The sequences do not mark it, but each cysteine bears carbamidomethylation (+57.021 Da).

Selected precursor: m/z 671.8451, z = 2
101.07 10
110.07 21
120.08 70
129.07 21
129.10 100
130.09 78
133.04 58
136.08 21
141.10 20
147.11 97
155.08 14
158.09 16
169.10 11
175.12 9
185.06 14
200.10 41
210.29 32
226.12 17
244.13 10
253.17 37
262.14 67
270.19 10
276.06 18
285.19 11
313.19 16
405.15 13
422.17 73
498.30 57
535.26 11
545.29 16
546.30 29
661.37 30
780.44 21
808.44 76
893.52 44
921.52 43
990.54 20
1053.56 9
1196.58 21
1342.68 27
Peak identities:
| m/z | ion |
|---|---|
| 120.08 | immonium F |
| 129.10 | y1-H2O |
| 130.09 | y1-NH3 |
| 133.04 | immonium C(cam) |
| 136.08 | immonium Y |
| 147.11 | y1 |
| 244.13 | y2-H2O |
| 253.17 | b2-NH3 |
| 262.14 | y2 |
| 270.19 | b2 |
| 276.06 | CD internal |
| 405.15 | y3-NH3 |
| 422.17 | y3 |
| 498.30 | b4 |
| 535.26 | y4 |
| 661.37 | b5 |
| 780.44 | a6 |
| 808.44 | b6 |
| 893.52 | a7 |
| 921.52 | b7 |
| 1196.58 | b9 |
| 1342.68 | precursor |
Proposed peptide: IRLDYFICDK
Assignment confidence: 99%
Modifications: only the fixed ones; Molecular formula: C61H95N15O17S; Theoretical neutral mass: 1341.6751 Da; Matched intensity: 75%; Backbone bonds with an ion: 7 of 9; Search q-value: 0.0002; Protein match: Nitrous-oxide reductase (nosZ, Q59105); Protein's organism: Cupriavidus necator; Precursor neutral mass: 1341.676 Da

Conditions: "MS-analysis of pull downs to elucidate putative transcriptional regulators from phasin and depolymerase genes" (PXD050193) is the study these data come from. Sample species: Cupriavidus necator H16. Experimental condition: strain: Re2058/pCB113 (derived from H16); material: promoter pull-down eluate from crude protein extract; medium: mineral salts medium with canola oil and urea; treatment: promoter DNA pull-down. The protein sample was treated with trypsin for digestion. Recorded on Q Exactive HF. Note that fragments of known charge are reported as if singly charged.